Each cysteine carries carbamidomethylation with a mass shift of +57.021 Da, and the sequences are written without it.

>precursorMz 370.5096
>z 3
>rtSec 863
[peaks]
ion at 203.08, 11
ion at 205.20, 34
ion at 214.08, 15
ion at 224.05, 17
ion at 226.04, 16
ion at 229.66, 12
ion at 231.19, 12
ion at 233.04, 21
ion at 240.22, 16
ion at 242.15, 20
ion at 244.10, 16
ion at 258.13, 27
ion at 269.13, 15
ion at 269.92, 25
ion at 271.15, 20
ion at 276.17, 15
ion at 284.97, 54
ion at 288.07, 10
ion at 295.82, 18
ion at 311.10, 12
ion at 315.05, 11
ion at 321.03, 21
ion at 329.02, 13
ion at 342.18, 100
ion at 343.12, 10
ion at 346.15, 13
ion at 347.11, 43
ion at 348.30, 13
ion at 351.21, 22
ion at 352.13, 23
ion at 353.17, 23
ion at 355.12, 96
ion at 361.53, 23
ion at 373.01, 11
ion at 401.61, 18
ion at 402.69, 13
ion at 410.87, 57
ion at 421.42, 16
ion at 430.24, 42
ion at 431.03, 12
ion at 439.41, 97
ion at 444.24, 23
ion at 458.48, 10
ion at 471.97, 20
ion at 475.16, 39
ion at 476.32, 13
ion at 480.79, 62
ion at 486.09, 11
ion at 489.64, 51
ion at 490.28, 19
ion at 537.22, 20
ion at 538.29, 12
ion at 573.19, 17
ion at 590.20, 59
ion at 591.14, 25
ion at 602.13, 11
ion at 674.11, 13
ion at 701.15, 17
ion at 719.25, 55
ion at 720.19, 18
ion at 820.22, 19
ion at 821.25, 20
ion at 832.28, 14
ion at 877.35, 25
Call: MTGTEDKAEK
Conf.: 0.99
Mods: none | Molecular formula: C44H76N12O19S | Theoretical neutral mass: 1108.5070 Da | Mass error: -0.1 ppm | Share of listed intensity explained: 33% | Cleavages seen: 8 of 9 | Taxon: Bacillus subtilis | Observed mass: 1108.507 Da
Peak annotations:
233.04 b2
276.17 y2
295.82 y5++
347.11 y3
410.87 y7++
439.41 y8++
475.16 y4
476.32 y4 13C
489.64 y9++
590.20 y5
591.14 y5 13C
719.25 y6
720.19 y6 13C
877.35 y8

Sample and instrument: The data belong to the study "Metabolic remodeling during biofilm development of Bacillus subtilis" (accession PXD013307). The sample derives from Bacillus subtilis subsp. subtilis NCIB 3610 = ATCC 6051 = DSM 10. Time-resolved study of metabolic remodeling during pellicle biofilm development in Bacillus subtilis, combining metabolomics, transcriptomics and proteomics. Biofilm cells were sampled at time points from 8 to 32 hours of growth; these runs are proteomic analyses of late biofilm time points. Sample conditions: strain: NCIB 3610; material: pellicle biofilm cells; time: 28 h. The peptides come from proteins digested with trypsin. Dissociation method: HCD. Fragment tolerance: 0.5 m/z.